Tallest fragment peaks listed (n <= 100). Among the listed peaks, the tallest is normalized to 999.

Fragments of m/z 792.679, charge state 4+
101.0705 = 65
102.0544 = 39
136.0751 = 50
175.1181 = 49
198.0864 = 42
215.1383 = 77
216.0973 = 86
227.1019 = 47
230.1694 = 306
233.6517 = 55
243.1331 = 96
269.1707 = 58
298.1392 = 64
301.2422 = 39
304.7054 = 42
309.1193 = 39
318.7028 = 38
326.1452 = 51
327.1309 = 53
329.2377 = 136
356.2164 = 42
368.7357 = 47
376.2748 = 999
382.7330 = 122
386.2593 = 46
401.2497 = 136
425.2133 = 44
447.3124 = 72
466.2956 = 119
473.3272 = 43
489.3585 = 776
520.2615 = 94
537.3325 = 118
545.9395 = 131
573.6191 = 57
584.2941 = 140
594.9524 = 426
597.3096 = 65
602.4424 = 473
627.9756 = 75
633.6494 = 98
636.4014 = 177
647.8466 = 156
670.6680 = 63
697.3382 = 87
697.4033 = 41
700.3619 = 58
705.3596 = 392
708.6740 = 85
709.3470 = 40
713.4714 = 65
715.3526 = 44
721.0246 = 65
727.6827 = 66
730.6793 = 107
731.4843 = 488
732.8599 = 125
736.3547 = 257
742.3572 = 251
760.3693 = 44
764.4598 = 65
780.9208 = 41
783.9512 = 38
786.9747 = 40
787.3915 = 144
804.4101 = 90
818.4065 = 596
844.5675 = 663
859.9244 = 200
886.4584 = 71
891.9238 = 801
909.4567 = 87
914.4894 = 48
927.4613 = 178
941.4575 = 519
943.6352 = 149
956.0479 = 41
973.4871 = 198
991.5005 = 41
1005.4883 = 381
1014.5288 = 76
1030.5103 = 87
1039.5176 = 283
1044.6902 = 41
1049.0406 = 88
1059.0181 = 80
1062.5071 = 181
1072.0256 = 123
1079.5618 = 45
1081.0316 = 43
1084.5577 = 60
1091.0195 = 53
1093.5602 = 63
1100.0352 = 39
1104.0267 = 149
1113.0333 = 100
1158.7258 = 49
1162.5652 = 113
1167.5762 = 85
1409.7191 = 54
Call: [TMT6plex]-VHAVQC[Carbamidomethyl]DVRDPEM[Oxidation]VQNTVLELIK[TMT6plex]
ID confidence: 0.99
Alternative assignments: n/a
Elemental formula: C131[13C]8H233N35[15N]2O42S2
Monoisotopic mass: 3166.6884 Da
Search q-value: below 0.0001
From protein: 2,4-dienoyl-CoA reductase 1 (NADK, A0ABI7YMC4)
Position in protein: 308-330
Taxon: Felis catus
Neutral mass: 3166.687 Da
Peak assignments:
ion	m/z
y1	376.2748
y2	489.3585
y3	602.4424
y4	731.4843
y5	844.5675
y6	943.6352
y7	1044.6902
y8	1158.7258
b1	329.2377
b2	466.2956
b2^2	233.6517
b3	537.3325
b3^2	269.1707
b4	636.4014
b4^2	318.7028
b5	764.4598
b5^2	382.7330
b7	1039.5176
b7^2	520.2615
b9^2	647.8466
b10	1409.7191
b10^2	705.3596
b12^2	818.4065
b12^3	545.9395
b13^2	891.9238
b13^3	594.9524
b14^2	941.4575
b14^3	627.9756
b15^2	1005.4883
b16^2	1062.5071
b16^3	708.6740
b17^2	1113.0333
b17^3	742.3572
b18^2	1162.5652
y4-H2O	713.4714
b17-H2O^2	1104.0267
a1	301.2422
int(NT-H2O)	198.0864
int(LE-CO)	215.1383
int(NT)	216.0973
int(PE)	227.1019
int(LE)	243.1331
int(LEL)	356.2164
Imm-Q	101.0705
Imm-E	102.0544
intact tag	230.1694

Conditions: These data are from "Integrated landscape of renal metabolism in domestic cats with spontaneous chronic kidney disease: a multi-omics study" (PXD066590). Sample species: Felis catus. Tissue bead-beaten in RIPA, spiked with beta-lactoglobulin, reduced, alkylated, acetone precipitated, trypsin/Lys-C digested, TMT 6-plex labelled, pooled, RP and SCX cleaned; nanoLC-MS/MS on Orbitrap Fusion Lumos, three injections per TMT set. Experimental condition: material: kidney cortex. Digestion was done with trypsin. Acquisition was done on Orbitrap Fusion Lumos.